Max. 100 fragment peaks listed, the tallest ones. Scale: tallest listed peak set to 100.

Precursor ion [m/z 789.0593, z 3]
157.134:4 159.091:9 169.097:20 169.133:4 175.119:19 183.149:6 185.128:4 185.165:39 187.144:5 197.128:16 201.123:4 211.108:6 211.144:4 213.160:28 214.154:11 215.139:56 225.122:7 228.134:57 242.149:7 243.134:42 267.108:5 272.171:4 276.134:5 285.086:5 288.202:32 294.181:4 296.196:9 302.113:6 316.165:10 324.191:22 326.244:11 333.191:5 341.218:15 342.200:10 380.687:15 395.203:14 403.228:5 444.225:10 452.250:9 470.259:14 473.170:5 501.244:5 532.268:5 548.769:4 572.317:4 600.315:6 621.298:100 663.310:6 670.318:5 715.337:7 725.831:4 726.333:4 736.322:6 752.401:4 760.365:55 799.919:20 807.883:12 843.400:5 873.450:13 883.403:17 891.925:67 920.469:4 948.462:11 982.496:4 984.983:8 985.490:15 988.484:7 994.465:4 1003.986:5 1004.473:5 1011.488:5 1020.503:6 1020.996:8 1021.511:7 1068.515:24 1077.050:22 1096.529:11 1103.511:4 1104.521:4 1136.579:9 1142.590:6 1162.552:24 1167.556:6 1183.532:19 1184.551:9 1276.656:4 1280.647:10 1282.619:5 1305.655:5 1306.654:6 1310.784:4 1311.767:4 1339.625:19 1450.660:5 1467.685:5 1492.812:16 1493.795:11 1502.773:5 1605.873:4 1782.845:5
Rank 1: EIVQIPAFQGVDGKFDPEGYR
How sure: fairly high
Close rivals: nothing close
Mods: none; Monoisotopic mass: 2364.1750 Da; Precursor error: -8.0 ppm; Intensity explained: 55%; Backbone bonds with an ion: 16 of 20; Precursor neutral mass: 2364.156 Da
Assigned peaks: 169.097 = internal-PA | 175.119 = y1+ | 183.149 = internal-IP-CO | 211.144 = internal-IP | 214.154 = internal-QI-CO | 215.139 = a2+ | 225.122 = b2-H2O+ | 228.134 = internal-VQ | 242.149 = internal-QI | 243.134 = b2+ | 276.134 = internal-FQ | 316.165 = internal-PAF | 324.191 = b3-H2O+ | 333.191 = internal-GKF | 341.218 = internal-IVQ | 342.200 = b3+ | 395.203 = y3+ | 444.225 = internal-PAFQ | 452.250 = b4-H2O+ | 470.259 = b4+ | 501.244 = internal-PAFQG | 600.315 = internal-PAFQGV | 621.298 = y5+ | 670.318 = y12++ | 725.831 = y13-NH3++ | 726.333 = y13-NH3++ isotope | 736.322 = y6+ | 807.883 = y14++ | 843.400 = y15++ | 883.403 = y7+ | 891.925 = y16++ | 948.462 = y17++ | 994.465 = y8-NH3+ | 1003.986 = y18-NH3++ | 1011.488 = y8+ | 1068.515 = y9+ | 1183.532 = y10+ | 1280.647 = b12-NH3+ | 1339.625 = y12+ | 1450.660 = y13-NH3+ | 1467.685 = y13+ | 1782.845 = y16+
Further peaks fit a co-eluting peptide: LVLAPRPVSLSEDDLPMEDLR [z=3] - 213.160 = b2+ | 288.202 = y2+ | 326.244 = b3+ | 403.228 = y3+ | 532.268 = y4+ | 663.310 = y5+ | 760.365 = y6+ | 873.450 = y7+ | 1605.873 = b15+

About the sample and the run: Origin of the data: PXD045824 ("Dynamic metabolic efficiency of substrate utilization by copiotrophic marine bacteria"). The study covers Alteromonas macleodii and Ruegeria pomeroyi DSS-3. Sample details: strain: DSS-3; material: cells; medium: acetate. Proteolytic enzyme: trypsin. Instrument used: Orbitrap Fusion.